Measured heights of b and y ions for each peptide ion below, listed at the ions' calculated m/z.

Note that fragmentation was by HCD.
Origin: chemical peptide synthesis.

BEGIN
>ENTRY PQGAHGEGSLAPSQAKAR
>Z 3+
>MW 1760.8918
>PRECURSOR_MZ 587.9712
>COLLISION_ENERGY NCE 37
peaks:
pic 175.119 / 10 = y1+
pic 226.119 / 8 = b2+
pic 330.693 / 15 = y6++
pic 379.219 / 44 = y7++
pic 411.180 / 24 = b9++
pic 414.738 / 7 = y8++
pic 445.288 / 18 = y4+
pic 491.236 / 7 = b5+
pic 573.347 / 14 = y5+
pic 660.379 / 24 = y6+
pic 734.322 / 7 = b8+
pic 757.432 / 100 = y7+
pic 821.354 / 26 = b9+
pic 828.469 / 15 = y8+
pic 934.438 / 13 = b10+
pic 1005.475 / 12 = b11+
END

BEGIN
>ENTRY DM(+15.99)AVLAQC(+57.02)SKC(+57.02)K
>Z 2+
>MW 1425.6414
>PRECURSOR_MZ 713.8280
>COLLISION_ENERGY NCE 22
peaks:
pic 147.113 / 11 = y1+
pic 263.070 / 29 = b2+
pic 307.143 / 26 = y2+
pic 334.107 / 53 = b3+
pic 433.175 / 65 = b4+
pic 522.270 / 9 = y4+
pic 546.259 / 26 = b5+
pic 547.278 / 15 = y9++
pic 582.797 / 29 = y10++
pic 617.296 / 19 = b6+
pic 656.315 / 91 = y11++
pic 745.355 / 8 = b7+
pic 810.360 / 28 = y6+
pic 881.397 / 69 = y7+
pic 905.386 / 6 = b8+
pic 992.418 / 4 = b9+
pic 994.481 / 100 = y8+
pic 1120.513 / 10 = b10+
pic 1164.586 / 23 = y10+
pic 1280.543 / 8 = b11+
END

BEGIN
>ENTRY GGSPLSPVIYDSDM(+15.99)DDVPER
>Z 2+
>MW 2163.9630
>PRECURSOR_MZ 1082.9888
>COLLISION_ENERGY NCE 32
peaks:
pic 175.119 / 30 = y1+
pic 202.082 / 9 = b3+
pic 299.135 / 22 = b4+
pic 401.214 / 100 = y3+
pic 412.219 / 17 = b5+
pic 499.251 / 26 = b6+
pic 500.283 / 90 = y4+
pic 615.310 / 31 = y5+
pic 695.372 / 22 = b8+
pic 730.337 / 12 = y6+
pic 808.456 / 11 = b9+
pic 877.372 / 17 = y7+
pic 877.383 / 17 = y15++
pic 1079.431 / 27 = y9+
pic 1194.458 / 17 = y10+
pic 1357.521 / 60 = y11+
pic 1470.605 / 22 = y12+
pic 1666.726 / 45 = y14+
END

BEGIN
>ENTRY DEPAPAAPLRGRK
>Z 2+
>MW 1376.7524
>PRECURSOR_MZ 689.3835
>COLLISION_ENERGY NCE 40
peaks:
pic 147.113 / 19 = y1+
pic 245.077 / 64 = b2+
pic 342.130 / 33 = b3+
pic 360.235 / 11 = y3+
pic 363.740 / 5 = y6++
pic 399.259 / 4 = y7++
pic 413.167 / 6 = b4+
pic 483.304 / 64 = y9++
pic 510.219 / 2 = b5+
pic 518.822 / 10 = y10++
pic 567.349 / 100 = y11++
pic 616.331 / 4 = b12++
pic 631.870 / 51 = y12++
pic 726.473 / 11 = y6+
pic 797.510 / 5 = y7+
pic 868.548 / 5 = y8+
pic 965.600 / 27 = y9+
pic 1036.637 / 9 = y10+
pic 1133.690 / 6 = y11+
END

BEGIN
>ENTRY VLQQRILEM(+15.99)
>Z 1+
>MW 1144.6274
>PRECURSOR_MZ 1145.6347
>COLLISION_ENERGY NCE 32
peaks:
pic 341.218 / 8 = b3+
pic 625.378 / 26 = b5+
pic 738.462 / 7 = b6+
pic 851.546 / 7 = b7+
pic 980.589 / 100 = b8+
END

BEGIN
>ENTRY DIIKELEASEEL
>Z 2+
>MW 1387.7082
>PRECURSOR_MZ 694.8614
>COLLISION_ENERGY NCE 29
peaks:
pic 132.102 / 75 = y1+
pic 229.118 / 100 = b2+
pic 261.145 / 62 = y2+
pic 342.202 / 32 = b3+
pic 390.187 / 18 = y3+
pic 421.237 / 11 = b7++
pic 456.755 / 17 = b8++
pic 470.297 / 8 = b4+
pic 477.219 / 18 = y4+
pic 500.271 / 40 = b9++
pic 548.256 / 15 = y5+
pic 564.793 / 7 = b10++
pic 580.806 / 2 = y10++
pic 599.340 / 39 = b5+
pic 629.314 / 4 = b11++
pic 677.299 / 9 = y6+
pic 712.424 / 60 = b6+
pic 790.383 / 2 = y7+
pic 841.467 / 69 = b7+
pic 912.504 / 72 = b8+
pic 919.425 / 2 = y8+
pic 999.536 / 41 = b9+
pic 1047.520 / 17 = y9+
pic 1128.578 / 51 = b10+
pic 1160.604 / 16 = y10+
pic 1257.621 / 20 = b11+
END

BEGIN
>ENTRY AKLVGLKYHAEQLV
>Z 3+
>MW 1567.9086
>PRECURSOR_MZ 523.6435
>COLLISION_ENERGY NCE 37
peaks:
pic 118.086 / 91 = y1+
pic 200.139 / 100 = b2+
pic 231.170 / 30 = y2+
pic 313.223 / 54 = b3+
pic 359.229 / 1 = y3+
pic 412.292 / 23 = b4+
pic 469.313 / 10 = b5+
pic 505.811 / 17 = b9++
pic 541.329 / 16 = b10++
pic 582.397 / 9 = b6+
pic 605.851 / 36 = b11++
pic 669.880 / 26 = b12++
pic 696.367 / 5 = y6+
pic 710.492 / 2 = b7+
pic 726.422 / 2 = b13++
pic 873.556 / 2 = b8+
pic 1010.615 / 5 = b9+
pic 1081.652 / 2 = b10+
pic 1157.631 / 1 = y10+
pic 1210.694 / 4 = b11+
END

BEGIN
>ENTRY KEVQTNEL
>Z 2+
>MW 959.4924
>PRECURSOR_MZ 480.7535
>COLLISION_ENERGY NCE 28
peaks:
pic 132.102 / 100 = y1+
pic 258.145 / 13 = b2+
pic 261.145 / 15 = y2+
pic 293.663 / 4 = b5++
pic 350.685 / 5 = b6++
pic 357.213 / 56 = b3+
pic 375.187 / 9 = y3+
pic 415.206 / 43 = b7++
pic 476.235 / 9 = y4+
pic 485.272 / 51 = b4+
pic 586.320 / 26 = b5+
pic 604.294 / 5 = y5+
pic 700.362 / 48 = b6+
pic 703.362 / 1 = y6+
pic 829.405 / 88 = b7+
END

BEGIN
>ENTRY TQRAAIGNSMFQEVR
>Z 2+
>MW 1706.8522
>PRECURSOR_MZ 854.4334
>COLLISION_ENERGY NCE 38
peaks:
pic 175.119 / 81 = y1+
pic 230.114 / 28 = b2+
pic 274.187 / 67 = y2+
pic 386.215 / 42 = b3+
pic 896.429 / 17 = y7+
pic 1030.510 / 23 = b10+
pic 1067.494 / 100 = y9+
pic 1180.578 / 26 = y10+
pic 1251.615 / 38 = y11+
pic 1322.652 / 47 = y12+
pic 1434.679 / 24 = b13+
END

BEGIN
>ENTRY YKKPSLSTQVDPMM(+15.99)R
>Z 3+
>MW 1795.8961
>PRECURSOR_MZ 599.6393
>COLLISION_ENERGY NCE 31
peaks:
pic 175.119 / 7 = y1+
pic 275.627 / 21 = y4++
pic 292.166 / 12 = b2+
pic 322.154 / 1 = y2+
pic 333.141 / 5 = y5++
pic 359.218 / 2 = b6++
pic 382.675 / 1 = y6++
pic 402.734 / 2 = b7++
pic 420.261 / 3 = b3+
pic 453.195 / 3 = y3+
pic 453.258 / 4 = b8++
pic 517.287 / 24 = b9++
pic 550.248 / 100 = y4+
pic 566.822 / 9 = b10++
pic 604.345 / 1 = b5+
pic 624.335 / 13 = b11++
pic 665.275 / 47 = y5+
pic 689.329 / 4 = y12++
pic 717.429 / 10 = b6+
pic 738.382 / 6 = b13++
pic 753.376 / 9 = y13++
pic 764.343 / 33 = y6+
pic 804.461 / 6 = b7+
pic 892.402 / 9 = y7+
pic 905.509 / 7 = b8+
pic 993.449 / 3 = y8+
pic 1033.568 / 10 = b9+
pic 1080.481 / 2 = y9+
pic 1247.663 / 2 = b11+
END

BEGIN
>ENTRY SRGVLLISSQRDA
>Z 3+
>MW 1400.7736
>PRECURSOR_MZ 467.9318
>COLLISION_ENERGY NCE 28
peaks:
pic 205.082 / 1 = y2+
pic 244.140 / 1 = b2+
pic 245.124 / 1 = y4++
pic 257.161 / 2 = b5++
pic 288.640 / 3 = y5++
pic 313.703 / 7 = b6++
pic 332.156 / 7 = y6++
pic 361.183 / 4 = y3+
pic 370.245 / 2 = b7++
pic 388.698 / 4 = y7++
pic 400.230 / 4 = b4+
pic 413.761 / 2 = b8++
pic 445.241 / 1 = y8++
pic 489.242 / 13 = y4+
pic 513.314 / 34 = b5+
pic 576.274 / 28 = y5+
pic 626.398 / 100 = b6+
pic 656.870 / 2 = b12++
pic 663.306 / 94 = y6+
pic 739.482 / 12 = b7+
pic 776.390 / 16 = y7+
pic 826.515 / 1 = b8+
pic 889.474 / 1 = y8+
END

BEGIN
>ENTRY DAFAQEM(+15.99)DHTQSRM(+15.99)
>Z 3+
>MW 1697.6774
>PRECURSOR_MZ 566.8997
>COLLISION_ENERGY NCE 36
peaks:
pic 166.053 / 62 = y1+
pic 187.071 / 100 = b2+
pic 322.154 / 12 = y2+
pic 334.140 / 61 = b3+
pic 388.179 / 19 = y6++
pic 405.177 / 13 = b4+
pic 409.186 / 22 = y3+
pic 445.693 / 6 = y7++
pic 519.211 / 28 = y8++
pic 537.245 / 26 = y4+
pic 583.732 / 43 = y9++
pic 638.293 / 38 = y5+
pic 647.761 / 44 = y10++
pic 683.280 / 96 = y11++
pic 756.814 / 21 = y12++
pic 775.352 / 20 = y6+
pic 890.378 / 10 = y7+
pic 1037.414 / 4 = y8+
pic 1166.457 / 3 = y9+
END

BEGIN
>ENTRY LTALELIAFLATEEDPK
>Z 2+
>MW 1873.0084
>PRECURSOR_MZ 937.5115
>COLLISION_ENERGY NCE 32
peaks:
pic 147.113 / 11 = y1+
pic 244.166 / 67 = y2+
pic 286.176 / 16 = b3+
pic 528.303 / 53 = b5+
pic 617.278 / 12 = y5+
pic 641.387 / 33 = b6+
pic 718.325 / 11 = y6+
pic 789.362 / 53 = y7+
pic 902.447 / 63 = y8+
pic 1049.515 / 74 = y9+
pic 1120.552 / 100 = y10+
pic 1233.636 / 53 = y11+
pic 1346.720 / 42 = y12+
pic 1475.763 / 11 = y13+
END

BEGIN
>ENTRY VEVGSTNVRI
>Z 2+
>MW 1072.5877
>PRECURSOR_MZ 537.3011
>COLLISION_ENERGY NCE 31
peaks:
pic 132.102 / 1 = y1+
pic 229.118 / 87 = b2+
pic 288.203 / 4 = y2+
pic 301.685 / 1 = y5++
pic 328.187 / 3 = b3+
pic 345.201 / 1 = y6++
pic 373.711 / 1 = y7++
pic 385.208 / 1 = b4+
pic 387.271 / 3 = y3+
pic 423.246 / 4 = y8++
pic 471.754 / 1 = b9++
pic 487.767 / 1 = y9++
pic 501.314 / 8 = y4+
pic 602.362 / 12 = y5+
pic 689.394 / 18 = y6+
pic 746.416 / 100 = y7+
pic 845.484 / 100 = y8+
pic 974.527 / 14 = y9+
END